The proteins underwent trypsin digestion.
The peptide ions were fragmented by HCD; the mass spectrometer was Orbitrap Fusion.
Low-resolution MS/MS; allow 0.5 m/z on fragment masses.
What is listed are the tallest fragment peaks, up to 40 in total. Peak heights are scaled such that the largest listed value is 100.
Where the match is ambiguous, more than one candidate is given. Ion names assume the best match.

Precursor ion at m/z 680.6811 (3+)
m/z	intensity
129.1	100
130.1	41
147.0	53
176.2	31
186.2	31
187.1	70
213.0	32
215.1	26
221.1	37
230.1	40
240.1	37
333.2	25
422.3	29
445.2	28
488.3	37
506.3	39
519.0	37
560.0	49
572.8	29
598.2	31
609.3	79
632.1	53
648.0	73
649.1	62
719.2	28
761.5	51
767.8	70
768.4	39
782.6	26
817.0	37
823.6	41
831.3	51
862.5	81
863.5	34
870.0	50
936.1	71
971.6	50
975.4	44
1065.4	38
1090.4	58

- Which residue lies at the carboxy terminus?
  Lysine, i.e. K.

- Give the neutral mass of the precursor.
  The m/z less the proton mass (1.00728), all multiplied by 3, is 2039.021 Da.

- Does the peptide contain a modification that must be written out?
  The answer is no.

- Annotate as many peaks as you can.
  y1 147.0, y4 519.0, y5 648.0, y7 862.5, y8 975.4, y8²⁺ 488.3, y9 1090.4, y12²⁺ 719.2, y13²⁺ 767.8, y15³⁺ 598.2, b4 506.3, b9 1065.4, y1-H2O 129.1, a2 221.1, y6 or b13²⁺ 761.5, y7+i 863.5

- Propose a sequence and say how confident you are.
  FTKEPAFEDITLESERK [almost certain]

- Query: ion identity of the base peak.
  Peak m/z 129.1 -> y1-H2O: the last residue (K), charge 1+ after loss of water.